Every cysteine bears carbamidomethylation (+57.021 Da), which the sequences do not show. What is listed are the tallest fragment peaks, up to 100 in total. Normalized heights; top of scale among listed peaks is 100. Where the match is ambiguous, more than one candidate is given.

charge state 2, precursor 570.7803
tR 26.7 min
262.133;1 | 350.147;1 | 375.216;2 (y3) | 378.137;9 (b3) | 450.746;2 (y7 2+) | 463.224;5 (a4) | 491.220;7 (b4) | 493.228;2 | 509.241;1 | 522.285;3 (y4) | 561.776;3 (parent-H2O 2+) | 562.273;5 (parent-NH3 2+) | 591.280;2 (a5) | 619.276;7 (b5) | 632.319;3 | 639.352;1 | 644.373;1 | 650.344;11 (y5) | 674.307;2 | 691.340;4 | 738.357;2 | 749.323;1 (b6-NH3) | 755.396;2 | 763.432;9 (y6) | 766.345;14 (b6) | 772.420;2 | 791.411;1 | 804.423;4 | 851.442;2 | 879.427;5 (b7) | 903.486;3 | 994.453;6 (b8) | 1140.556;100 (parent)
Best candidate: [Gln->pyro-Glu]-QEHLQFLDK
Certainty: 99%
PTMs: cyclisation to pyroglutamate on the N-terminus
Chemical formula: C52H77N13O16
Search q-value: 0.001
Precursor neutral mass: 1139.546 Da

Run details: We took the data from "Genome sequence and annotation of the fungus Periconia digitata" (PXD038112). The sample was sourced from Periconia digitata. Conditions of this sample: strain: Y3 (CNCM I-4278); material: mycelium. The enzyme used for digestion was trypsin. The mass spectrometer used for acquisition was timsTOF Pro.